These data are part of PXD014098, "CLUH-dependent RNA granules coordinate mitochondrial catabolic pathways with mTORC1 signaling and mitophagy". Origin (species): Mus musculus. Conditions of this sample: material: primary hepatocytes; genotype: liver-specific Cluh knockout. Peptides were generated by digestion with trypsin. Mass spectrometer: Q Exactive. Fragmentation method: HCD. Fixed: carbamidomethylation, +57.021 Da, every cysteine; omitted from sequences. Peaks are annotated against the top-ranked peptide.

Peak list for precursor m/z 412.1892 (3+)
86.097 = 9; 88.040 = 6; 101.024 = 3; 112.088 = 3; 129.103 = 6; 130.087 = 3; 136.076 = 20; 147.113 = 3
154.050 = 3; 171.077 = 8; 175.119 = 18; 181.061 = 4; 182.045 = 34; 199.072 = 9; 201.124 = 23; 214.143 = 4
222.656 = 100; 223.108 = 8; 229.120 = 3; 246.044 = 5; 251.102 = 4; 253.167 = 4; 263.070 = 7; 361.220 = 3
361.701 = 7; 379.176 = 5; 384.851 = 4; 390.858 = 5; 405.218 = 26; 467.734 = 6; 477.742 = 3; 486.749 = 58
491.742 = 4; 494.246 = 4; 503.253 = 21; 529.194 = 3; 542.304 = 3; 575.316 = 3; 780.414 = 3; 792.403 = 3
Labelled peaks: 175.119 = y1 +R, 222.656 = y3++ +IR, 361.701 = y5++ +YD, 405.218 = y6++ +S, 486.749 = y7++ +Y, 263.070 = b2 +DM[Oxidation], 214.143 = y3-NH3++, 542.304 = y4-NH3, 792.403 = y6-NH3, 477.742 = y7-H2O++, 199.072 = b2-CH4SO, 88.040 = a1, 390.858 = precursor-CH4SO+++, 201.124 = int(DI-CO), 223.108 = int(YS-CO), 229.120 = int(DI), 251.102 = int(YS), 529.194 = int(YSYD), 86.097 = immonium L/I, 112.088 = immonium R-NH3, 136.076 = immonium Y
Peptide call: DM[Oxidation]YSYDIRR (near certain, 99%)
Modifications: oxidation on M2
Molecular formula: C52H79N15O18S
Error: +0.8 ppm
Explained intensity: 72%
Bond coverage: 5 of 8
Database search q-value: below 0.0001
Source protein: Sarcosine dehydrogenase, mitochondrial (Sardh, Q99LB7)
Position in protein: 437-445
Species: Mus musculus
Stretches of unproven order: D1-M2, Y5-D6, I7-R8